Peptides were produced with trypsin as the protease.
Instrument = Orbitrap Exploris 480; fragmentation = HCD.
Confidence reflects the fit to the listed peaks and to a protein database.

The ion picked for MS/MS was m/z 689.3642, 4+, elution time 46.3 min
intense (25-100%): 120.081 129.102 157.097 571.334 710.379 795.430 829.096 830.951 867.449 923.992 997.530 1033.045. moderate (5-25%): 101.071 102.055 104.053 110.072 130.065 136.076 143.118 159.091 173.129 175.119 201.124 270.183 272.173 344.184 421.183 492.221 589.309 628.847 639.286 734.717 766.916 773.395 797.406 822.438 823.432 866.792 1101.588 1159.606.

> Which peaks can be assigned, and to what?
| m/z | ion |
|---|---|
| 101.071 | Q immonium |
| 110.072 | H immonium |
| 120.081 | F immonium |
| 129.102 | a2 |
| 136.076 | Y immonium |
| 157.097 | b2 |
| 159.091 | W immonium |
| 175.119 | y1 |
| 270.183 | b3 |
| 421.183 | internal PADH |
| 492.221 | internal PADHA |
| 571.334 | y9++ |
| 628.847 | y10++ |
| 639.286 | internal PADHAF |
| 710.379 | y11++ |
| 734.717 | y18+++ |
| 766.916 | y12++ |
| 795.430 | y13++ |
| 822.438 | y14-NH3++ |
| 829.096 | y21+++ |
| 830.951 | y14++ |
| 866.792 | y22+++ |
| 923.992 | y15++ |
| 997.530 | y16++ |
| 1033.045 | y17++ |
| 1101.588 | y18++ |

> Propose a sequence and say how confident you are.
GVLPADHAFWAGLYDQRGWVNILR, 99%